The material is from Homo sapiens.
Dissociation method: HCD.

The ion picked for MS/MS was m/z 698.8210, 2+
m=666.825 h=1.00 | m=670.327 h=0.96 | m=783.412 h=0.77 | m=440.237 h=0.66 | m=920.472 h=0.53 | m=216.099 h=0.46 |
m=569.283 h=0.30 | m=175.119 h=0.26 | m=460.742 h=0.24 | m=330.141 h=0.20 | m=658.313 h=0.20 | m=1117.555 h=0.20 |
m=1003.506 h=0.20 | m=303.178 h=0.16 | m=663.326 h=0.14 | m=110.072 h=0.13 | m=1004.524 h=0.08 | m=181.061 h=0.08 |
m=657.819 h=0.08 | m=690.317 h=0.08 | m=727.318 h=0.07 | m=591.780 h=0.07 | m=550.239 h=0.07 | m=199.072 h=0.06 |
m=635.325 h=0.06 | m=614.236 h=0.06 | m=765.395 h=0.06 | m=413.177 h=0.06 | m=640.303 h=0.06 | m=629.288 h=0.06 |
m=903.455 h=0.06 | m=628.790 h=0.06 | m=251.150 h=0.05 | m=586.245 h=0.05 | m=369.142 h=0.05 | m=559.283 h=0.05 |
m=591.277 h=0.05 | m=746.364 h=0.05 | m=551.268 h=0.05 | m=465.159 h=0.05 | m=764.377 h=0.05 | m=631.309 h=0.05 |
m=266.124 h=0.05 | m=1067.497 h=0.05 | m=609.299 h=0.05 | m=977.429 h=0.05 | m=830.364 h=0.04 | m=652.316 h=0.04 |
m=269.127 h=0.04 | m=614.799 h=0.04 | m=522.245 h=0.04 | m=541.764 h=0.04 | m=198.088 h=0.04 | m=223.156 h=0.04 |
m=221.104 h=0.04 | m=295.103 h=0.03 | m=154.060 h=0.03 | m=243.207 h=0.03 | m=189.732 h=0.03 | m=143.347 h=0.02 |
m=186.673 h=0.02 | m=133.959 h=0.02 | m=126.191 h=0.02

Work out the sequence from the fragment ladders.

Precursor record: m/z 698.8210 | charge 2+ | neutral mass 1395.627 Da.

y ladder from the C-terminus, baseline water + proton = 19.018:
y1 175.119: +156.101 = R
y2 303.178: +128.059 = Q
y3 440.237: +137.059 = H
y4 569.283: +129.046 = E
y5 670.327: +101.044 = T
y6 783.412: +113.085 = L/I
y7 920.472: +137.060 = H
y8 1067.497: +147.025 = M(+15.99)
Subtracting the last y ion from MH+: 329.14 = a gap of unknown composition

Start at 1.007 (a proton) and follow the b series from the N-terminus:
b2 216.099: +215.092 = perhaps N + T, or Q + S (order unknown)
b3 330.141: +114.042 = N
b5 614.236: +284.095 = perhaps H + M(+15.99) (order unknown)
b6 727.318: +113.082 = L/I

From these steps alone: [gap 215.092]NM(ox)HLTEHQR. Each L may be isoleucine.

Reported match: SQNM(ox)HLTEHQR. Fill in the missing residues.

The gap of 215.092 is SQ, calculated 215.091.
Calculated mass 1395.631 Da; observed 1395.627 Da.

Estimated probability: 99%
Peak identities: [(110.072, "Imm-H"), (175.119, "y1"), (198.088, "b2-H2O"), (199.072, "b2-NH3"), (216.099, "b2"), (223.156, "internal HL-CO"), (251.150, "internal HL"), (266.124, "internal HQ"), (303.178, "y2"), (330.141, "b3"), (413.177, "b4-CH4SO"), (440.237, "y3"), (460.742, "y7²⁺"), (550.239, "b5-CH4SO"), (551.268, "y4-H2O"), (559.283, "y9-CH4SO²⁺"), (569.283, "y4"), (586.245, "a5"), (591.277, "y9²⁺"), (591.780, "y9²⁺ iso1"), (614.236, "b5"), (652.316, "y5-H2O"), (663.326, "b6-CH4SO"), (666.825, "prec-CH4SO²⁺"), (670.327, "y5"), (690.317, "prec-NH3²⁺"), (727.318, "b6"), (765.395, "y6-H2O"), (783.412, "y6"), (920.472, "y7"), (1003.506, "y8-CH4SO"), (1067.497, "y8"), (1117.555, "y9-CH4SO")]